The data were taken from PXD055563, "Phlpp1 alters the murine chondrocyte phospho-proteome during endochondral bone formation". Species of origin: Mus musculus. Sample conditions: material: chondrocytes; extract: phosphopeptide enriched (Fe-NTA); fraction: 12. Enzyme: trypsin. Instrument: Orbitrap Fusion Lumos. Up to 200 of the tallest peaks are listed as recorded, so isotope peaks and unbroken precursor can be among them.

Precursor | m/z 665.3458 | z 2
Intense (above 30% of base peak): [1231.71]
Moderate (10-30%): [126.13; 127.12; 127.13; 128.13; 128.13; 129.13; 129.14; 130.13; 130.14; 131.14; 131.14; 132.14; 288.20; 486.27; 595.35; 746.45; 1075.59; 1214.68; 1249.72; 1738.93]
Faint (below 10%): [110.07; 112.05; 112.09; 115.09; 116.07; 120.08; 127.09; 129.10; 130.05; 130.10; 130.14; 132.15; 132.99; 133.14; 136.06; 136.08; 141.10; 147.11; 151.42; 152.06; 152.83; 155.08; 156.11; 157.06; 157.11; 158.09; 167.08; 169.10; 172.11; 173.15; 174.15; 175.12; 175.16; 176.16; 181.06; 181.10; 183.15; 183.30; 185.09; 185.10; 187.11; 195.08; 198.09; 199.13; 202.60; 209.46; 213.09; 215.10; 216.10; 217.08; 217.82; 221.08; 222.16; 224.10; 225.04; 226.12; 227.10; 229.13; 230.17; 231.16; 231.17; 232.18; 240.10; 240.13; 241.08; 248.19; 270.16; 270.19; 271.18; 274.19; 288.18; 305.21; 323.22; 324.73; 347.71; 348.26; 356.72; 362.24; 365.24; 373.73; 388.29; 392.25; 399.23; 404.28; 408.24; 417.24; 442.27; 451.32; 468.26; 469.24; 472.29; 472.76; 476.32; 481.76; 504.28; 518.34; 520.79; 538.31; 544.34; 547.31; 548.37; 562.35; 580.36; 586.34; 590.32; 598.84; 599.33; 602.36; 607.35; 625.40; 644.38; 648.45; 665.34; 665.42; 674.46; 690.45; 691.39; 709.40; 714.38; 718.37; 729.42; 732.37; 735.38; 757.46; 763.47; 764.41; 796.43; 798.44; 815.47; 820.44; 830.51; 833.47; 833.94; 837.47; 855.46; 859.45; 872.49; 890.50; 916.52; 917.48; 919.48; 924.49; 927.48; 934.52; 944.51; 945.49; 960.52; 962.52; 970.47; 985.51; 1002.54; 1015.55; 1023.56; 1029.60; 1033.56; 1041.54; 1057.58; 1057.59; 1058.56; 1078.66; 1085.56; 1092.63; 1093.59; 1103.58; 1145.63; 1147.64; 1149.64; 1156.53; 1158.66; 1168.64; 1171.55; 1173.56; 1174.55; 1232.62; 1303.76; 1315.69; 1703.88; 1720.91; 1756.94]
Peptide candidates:
- (tmtpro)-GRLDS(ph)ELR 0.99
Modified residues: a TMTpro tag on the N-terminus and phosphorylation on S5 | Monoisotopic mass: 1328.6774 Da | Bond coverage: 6 of 7 | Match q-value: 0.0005 | Neutral mass: 1328.677 Da
Annotated peaks: 129.13 tag reporter | 129.14 tag reporter | 131.14 tag reporter | 128.13 tag reporter | 130.13 tag reporter | 128.13 tag reporter | 127.13 tag reporter | 130.14 tag reporter | 746.45 b4 | 288.20 y2 | 126.13 tag reporter | 132.14 tag reporter | 131.14 tag reporter | 486.27 y4-H3PO4 | 127.12 tag reporter | 944.51 b6-H3PO4 | 175.12 y1 | 665.34 parent++ | 305.21 cleaved tag | 729.42 b4-NH3 | 815.47 b5-H3PO4 | 373.73 b4++ | 472.76 b6-H3PO4++ | 1057.59 b7-H3PO4 | 112.09 imm R-NH3 | 714.38 y6-H3PO4 | 417.24 y3 | 518.34 b2 | 408.24 b5-H3PO4++ | 157.11 y1-H2O | 399.23 y3-H2O | 132.15 tag reporter | 158.09 y1-NH3 | 362.24 b1 | 271.18 y2-NH3 | 270.19 y2-H2O | 133.14 tag reporter | 130.14 tag reporter